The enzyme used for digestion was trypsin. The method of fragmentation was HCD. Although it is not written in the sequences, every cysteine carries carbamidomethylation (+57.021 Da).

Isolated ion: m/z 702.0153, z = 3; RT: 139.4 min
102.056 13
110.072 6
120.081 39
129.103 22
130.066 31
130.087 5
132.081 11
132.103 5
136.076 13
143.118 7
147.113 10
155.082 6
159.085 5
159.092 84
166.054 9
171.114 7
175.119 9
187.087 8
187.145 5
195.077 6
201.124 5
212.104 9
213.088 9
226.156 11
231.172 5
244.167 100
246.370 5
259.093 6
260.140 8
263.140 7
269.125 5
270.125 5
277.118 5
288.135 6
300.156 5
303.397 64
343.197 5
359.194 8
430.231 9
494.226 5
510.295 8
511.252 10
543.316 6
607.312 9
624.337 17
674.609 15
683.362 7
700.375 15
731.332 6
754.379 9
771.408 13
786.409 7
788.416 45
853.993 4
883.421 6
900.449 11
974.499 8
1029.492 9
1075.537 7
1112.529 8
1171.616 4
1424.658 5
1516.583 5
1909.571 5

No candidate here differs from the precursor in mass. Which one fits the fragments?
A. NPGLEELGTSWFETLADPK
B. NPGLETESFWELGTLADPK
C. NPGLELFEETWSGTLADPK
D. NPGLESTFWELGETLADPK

C fits best. For the b and y ions, the match counts are 8 for A, 8 for B, 15 for C and 8 for D.

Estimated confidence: 0.99
Peak annotations: immonium E at 102.056, immonium F at 120.081, y1-H2O at 129.103, y1-NH3 at 130.087, internal GL-CO at 143.118, y1 at 147.113, internal PG at 155.082, immonium W at 159.092, internal GL at 171.114, b2-NH3 at 195.077, b2 at 212.104, internal DP at 213.088, y2-H2O at 226.156, y2 at 244.167, internal EE at 259.093, internal TW-CO at 260.140, b3 at 269.125, internal TW-H2O at 270.125, internal FE at 277.118, internal TW at 288.135, internal GLE at 300.156, internal GTLA at 343.197, y3 at 359.194, y4 at 430.231, b5-NH3 at 494.226, internal PGLEL at 510.295, b5 at 511.252, y5 at 543.316, b6-NH3 at 607.312, b6 at 624.337, b7-NH3 at 754.379, b7 at 771.408, y8 at 788.416, b8-NH3 at 883.421, b8 at 900.449, y9 at 974.499, b9 at 1029.492, y10 at 1075.537, b10-H2O at 1112.529